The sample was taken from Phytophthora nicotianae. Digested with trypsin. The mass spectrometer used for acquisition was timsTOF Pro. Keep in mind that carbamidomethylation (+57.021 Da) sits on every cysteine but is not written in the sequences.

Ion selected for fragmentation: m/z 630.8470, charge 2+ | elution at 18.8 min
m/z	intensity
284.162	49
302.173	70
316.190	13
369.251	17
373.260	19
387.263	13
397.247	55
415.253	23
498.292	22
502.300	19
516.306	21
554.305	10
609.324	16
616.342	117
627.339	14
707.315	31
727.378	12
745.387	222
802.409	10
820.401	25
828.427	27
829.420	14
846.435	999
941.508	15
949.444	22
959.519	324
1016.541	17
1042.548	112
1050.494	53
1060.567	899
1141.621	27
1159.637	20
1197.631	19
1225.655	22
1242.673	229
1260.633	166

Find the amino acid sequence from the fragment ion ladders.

With a charge of 2+, the precursor at m/z 630.8470 amounts to 1259.679 Da as a neutral molecule.

y ladder from the C-terminus, baseline water + proton = 19.018:
y? 373.260: +354.242 = residues not identified by this step
y? 502.300: +129.040 = E
y? 616.342: +114.042 = N
y? 745.387: +129.045 = E
y? 846.435: +101.048 = T
y? 959.519: +113.084 = L/I
y? 1060.567: +101.048 = T
y? 1159.637: +99.070 = V
Gap from the last y ion to MH+: 101.05 = T

Start at 1.007 (a proton) and follow the b series from the N-terminus:
b? 302.173: +301.166 = residues not identified by this step
b? 415.253: +113.080 = L/I
b? 516.306: +101.053 = T

The steps fix TVTLTENE[354.242 Da], where a mass stands for residues that they leave open. Each L may be isoleucine.

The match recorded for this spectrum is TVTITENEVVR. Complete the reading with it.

Gap 354.242 -> VVR (354.238)
Its calculated mass is 1259.672 Da, and the precursor gives 1259.679.

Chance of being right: 99%
Assigned peaks:
- y7, 846.435
- y9, 1060.567
- y8, 959.519
- y6, 745.387
- y5, 616.342
- y9-H2O, 1042.548
- b3, 302.173
- b4-H2O, 397.247
- b3-H2O, 284.162
- y7-H2O, 828.427
- y10-H2O, 1141.621
- b4, 415.253
- b5-H2O, 498.292
- b5, 516.306
- y10, 1159.637
- y4, 502.300
- y3, 373.260
- y8-H2O, 941.508
- b6-H2O, 627.339
- a4, 387.263
- int. TIT, 316.190
- y6-H2O, 727.378